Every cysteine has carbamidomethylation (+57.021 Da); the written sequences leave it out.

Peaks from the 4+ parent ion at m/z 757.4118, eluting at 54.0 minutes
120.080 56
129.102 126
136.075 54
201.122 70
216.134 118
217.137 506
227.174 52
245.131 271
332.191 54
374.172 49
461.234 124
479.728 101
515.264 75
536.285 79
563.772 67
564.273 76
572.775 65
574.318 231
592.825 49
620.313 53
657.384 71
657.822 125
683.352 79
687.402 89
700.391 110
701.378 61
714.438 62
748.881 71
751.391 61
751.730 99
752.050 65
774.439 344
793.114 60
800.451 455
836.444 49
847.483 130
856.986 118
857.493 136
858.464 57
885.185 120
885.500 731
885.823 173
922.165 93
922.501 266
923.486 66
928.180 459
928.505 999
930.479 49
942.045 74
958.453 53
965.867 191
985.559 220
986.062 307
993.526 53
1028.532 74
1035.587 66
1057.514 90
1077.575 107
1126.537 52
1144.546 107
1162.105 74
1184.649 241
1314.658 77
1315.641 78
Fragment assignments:
332.19  y3
461.23  y4
574.32  y5
687.40  y6
774.44  y7
1184.65  y11
592.83  y11^2
700.39  y13^2
800.45  y15^2
856.99  y16^2
885.50  y17^2
942.05  y18^2
985.56  y19^2
657.38  y19^3
928.18  y26^3
965.87  y27^3
245.13  b2
374.17  b3
958.45  b8
479.73  b8^2
1057.51  b9
1144.55  b10
572.78  b10^2
1314.66  b12
657.82  b12^2
1077.58  b20^2
751.73  b21^3
129.10  y1-H2O
1126.54  b10-H2O
563.77  b10-H2O^2
620.31  b11-H2O^2
748.88  b14-H2O^2
1162.11  b22-NH3^2
217.14  a2
201.12  int. SL
216.13  int. SK
227.17  int. LL
136.08  Y immonium
564.27  b10-H2O^2 iso1
857.49  y16^2 iso1
986.06  y19^2 iso1
Candidate peptides:
#1 MLENYGHLVSLGLSISKPDVVSLLEQGK | very strong, 99%
Elemental formula: C135H224N34O42S
Residues whose order the peaks leave open: N4-L8, S14-I15, S16-K17, P18-V20, Q26-K28

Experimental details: Recorded for this sample: run type: standard. These are HCD spectra. Origin: chemical peptide synthesis.